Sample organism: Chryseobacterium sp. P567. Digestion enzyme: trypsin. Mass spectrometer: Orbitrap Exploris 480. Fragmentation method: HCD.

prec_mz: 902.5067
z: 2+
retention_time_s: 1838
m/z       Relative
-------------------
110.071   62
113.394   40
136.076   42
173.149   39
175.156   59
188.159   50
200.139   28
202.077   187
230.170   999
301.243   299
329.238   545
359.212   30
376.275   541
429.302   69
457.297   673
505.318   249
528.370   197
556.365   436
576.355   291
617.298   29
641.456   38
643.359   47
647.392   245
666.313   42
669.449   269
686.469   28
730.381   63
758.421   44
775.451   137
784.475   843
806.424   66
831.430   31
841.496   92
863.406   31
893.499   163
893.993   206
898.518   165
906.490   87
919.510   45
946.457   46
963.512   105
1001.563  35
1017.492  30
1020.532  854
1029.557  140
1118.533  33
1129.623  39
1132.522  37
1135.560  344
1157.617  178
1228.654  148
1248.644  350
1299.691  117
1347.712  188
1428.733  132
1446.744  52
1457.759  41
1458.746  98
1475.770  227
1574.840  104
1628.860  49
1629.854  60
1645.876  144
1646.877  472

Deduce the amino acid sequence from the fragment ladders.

The precursor at m/z 902.5067 with charge 2+ has a neutral mass of 1802.999 Da.

y ladder, read from the C-terminal end, beginning with water plus a proton (19.018):
y1 376.275: +357.257 = K(+229.16)
y2 505.318: +129.043 = E
y3 576.355: +71.037 = A
y4 647.392: +71.037 = A
y5 775.451: +128.059 = Q
y6 906.490: +131.039 = M
y7 963.512: +57.022 = G
y8 1020.532: +57.020 = G
y9 1135.560: +115.028 = D
y10 1248.644: +113.084 = L/I
y11 1347.712: +99.068 = V
y12 1475.770: +128.058 = Q
From the end of the y ladder to the whole peptide (MH+): 328.24 = V with the terminal +229.16

b series (read from the N-terminus; start 1.007, a proton):
b1 329.238: +328.231 = V with the terminal +229.16
b2 457.297: +128.059 = Q
b3 556.365: +99.068 = V
b4 669.449: +113.084 = L/I
b5 784.475: +115.026 = D
b6 841.496: +57.021 = G
b7 898.518: +57.022 = G
b8 1029.557: +131.039 = M
b9 1157.617: +128.060 = Q
b10 1228.654: +71.037 = A
b11 1299.691: +71.037 = A
b12 1428.733: +129.042 = E
From: last b ion; to: whole peptide (MH+ - H2O); difference: 357.26 = K(+229.16)

Peptide: [TMT6plex]-VQVLDGGMQAAEK[TMT6plex] | calculated mass: 1802.997 Da. The steps do not tell L from I, so the letters chosen there are not shown by the ladders.

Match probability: 99%
Peaks accounted for: tag ion 230.17; y8 1020.53; b5 784.48; b2 457.30; b1 329.24; y1 376.28; b3 556.37; y10 1248.64; y9 1135.56; a1 301.24; y3 576.36; b4 669.45; y2 505.32; y4 647.39; y12 1475.77; prec-17^2 893.99; a3 528.37; y11 1347.71; b9 1157.62; b7 898.52; prec-18^2 893.50; b10 1228.65; b8 1029.56; y5 775.45; b12 1428.73; b11 1299.69; y7 963.51; y12-17 1458.75; b6 841.50; y6 906.49; a2 429.30; y5-17 758.42; y12-18 1457.76; a9 1129.62; a4 641.46; a8 1001.56; y9-17 1118.53